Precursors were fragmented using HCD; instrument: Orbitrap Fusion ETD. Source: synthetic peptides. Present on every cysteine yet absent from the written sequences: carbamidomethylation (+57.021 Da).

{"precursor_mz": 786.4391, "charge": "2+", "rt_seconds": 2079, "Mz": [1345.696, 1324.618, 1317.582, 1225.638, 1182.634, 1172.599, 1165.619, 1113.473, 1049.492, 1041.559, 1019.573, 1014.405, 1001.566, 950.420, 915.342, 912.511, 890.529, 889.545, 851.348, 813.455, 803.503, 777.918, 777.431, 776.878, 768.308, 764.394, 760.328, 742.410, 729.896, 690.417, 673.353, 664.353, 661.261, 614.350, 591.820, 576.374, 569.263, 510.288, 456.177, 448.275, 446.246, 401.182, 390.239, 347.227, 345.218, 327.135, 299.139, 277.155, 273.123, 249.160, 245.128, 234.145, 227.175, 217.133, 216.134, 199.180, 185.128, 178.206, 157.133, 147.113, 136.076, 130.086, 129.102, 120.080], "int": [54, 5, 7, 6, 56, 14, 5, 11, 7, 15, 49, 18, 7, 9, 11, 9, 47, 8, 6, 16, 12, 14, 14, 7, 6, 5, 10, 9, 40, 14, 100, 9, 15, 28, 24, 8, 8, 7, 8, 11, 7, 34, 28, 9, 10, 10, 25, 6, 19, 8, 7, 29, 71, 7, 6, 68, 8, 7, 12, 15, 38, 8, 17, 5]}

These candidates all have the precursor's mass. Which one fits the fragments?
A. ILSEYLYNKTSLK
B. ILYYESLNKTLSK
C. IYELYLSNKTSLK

ILYYESLNKTLSK, choice B. A count of matched b and y ions gives 10 for A, 18 for B and 10 for C.

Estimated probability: 99%
Identified fragments:
* 673.353 = y11^2+
* 227.175 = b2
* 199.180 = a2
* 1182.634 = y10
* 1345.696 = y11
* 1019.573 = y9
* 890.529 = y8
* 729.896 = y12^2+
* 136.076 = Imm-Y
* 234.145 = y2
* 390.239 = b3
* 299.139 = int YY-28
* 591.820 = y10^2+
* 129.102 = y1-18
* 147.113 = y1
* 777.918 = p-17^2+
* 777.431 = p-18^2+
* 690.417 = y6
* 803.503 = y7
* 448.275 = y4
* 327.135 = int YY
* 347.227 = y3
* 576.374 = y5
* 130.086 = y1-17
* 569.263 = int LYYE
* 456.177 = int YYE
* 249.160 = int LY-28
* 510.288 = y9^2+
* 1001.566 = y9-18
* 1225.638 = b10
* 216.134 = y2-18
* 277.155 = int LY
* 1165.619 = y10-17